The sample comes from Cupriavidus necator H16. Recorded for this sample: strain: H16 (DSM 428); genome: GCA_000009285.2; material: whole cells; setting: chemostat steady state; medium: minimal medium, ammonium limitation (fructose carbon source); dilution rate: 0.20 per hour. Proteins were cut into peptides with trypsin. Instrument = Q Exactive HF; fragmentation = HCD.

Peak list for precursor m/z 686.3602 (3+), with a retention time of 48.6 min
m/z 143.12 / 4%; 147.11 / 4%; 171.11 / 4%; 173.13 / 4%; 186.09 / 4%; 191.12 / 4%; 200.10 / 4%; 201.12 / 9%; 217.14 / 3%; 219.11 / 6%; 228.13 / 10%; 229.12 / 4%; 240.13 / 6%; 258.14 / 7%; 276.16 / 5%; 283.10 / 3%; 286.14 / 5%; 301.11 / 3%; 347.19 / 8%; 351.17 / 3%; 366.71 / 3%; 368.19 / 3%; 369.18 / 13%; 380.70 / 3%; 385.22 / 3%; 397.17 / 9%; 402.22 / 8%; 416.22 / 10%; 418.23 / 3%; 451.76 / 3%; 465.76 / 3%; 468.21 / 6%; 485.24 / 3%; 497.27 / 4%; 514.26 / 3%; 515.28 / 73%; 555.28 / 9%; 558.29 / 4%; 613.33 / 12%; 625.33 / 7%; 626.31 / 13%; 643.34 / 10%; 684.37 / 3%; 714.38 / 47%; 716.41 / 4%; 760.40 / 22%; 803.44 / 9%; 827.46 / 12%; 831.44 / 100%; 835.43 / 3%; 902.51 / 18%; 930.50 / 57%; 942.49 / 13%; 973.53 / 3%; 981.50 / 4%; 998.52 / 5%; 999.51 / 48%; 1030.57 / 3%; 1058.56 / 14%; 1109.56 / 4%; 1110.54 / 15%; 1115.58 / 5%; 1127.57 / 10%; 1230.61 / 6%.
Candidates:
1) DLREVFAVQGN[Deamidated]LAQPAAEK (confident, 99%)
Mods: deamidation on N11; Formula: C90H145N25O30; Monoisotopic mass: 2056.0589 Da; Error: -0.1 ppm; From protein: Phasin (PHA-granule associated protein) (phaP3, Q0K9Q2); Residues the ladder does not order: D1-L2
Peak identities: [(147.11, "y1"), (276.16, "y2"), (347.19, "y3"), (418.23, "y4"), (515.28, "y5"), (258.14, "y5^2"), (643.34, "y6"), (714.38, "y7"), (827.46, "y8"), (942.49, "y9"), (999.51, "y10"), (1127.57, "y11"), (229.12, "b2"), (385.22, "b3"), (514.26, "b4"), (613.33, "b5"), (760.40, "b6"), (380.70, "b6^2"), (831.44, "b7"), (416.22, "b7^2"), (930.50, "b8"), (465.76, "b8^2"), (1058.56, "b9"), (1115.58, "b10"), (558.29, "b10^2"), (1230.61, "b11"), (497.27, "y5-H2O"), (625.33, "y6-H2O"), (626.31, "y6-NH3"), (981.50, "y10-H2O"), (1109.56, "y11-H2O"), (1110.54, "y11-NH3"), (555.28, "y11-H2O^2"), (368.19, "b3-NH3"), (201.12, "a2"), (803.44, "a7"), (902.51, "a8"), (1030.57, "a9"), (143.12, "int. AV-CO"), (171.11, "int. AV"), (186.09, "int. QG"), (191.12, "int. FA-CO"), (200.10, "int. AQ"), (219.11, "int. FA"), (228.13, "int. VQ"), (240.13, "int. PAA"), (286.14, "int. GN[Deamidated]L"), (301.11, "int. QGN[Deamidated]"), (369.18, "int. PAAE")]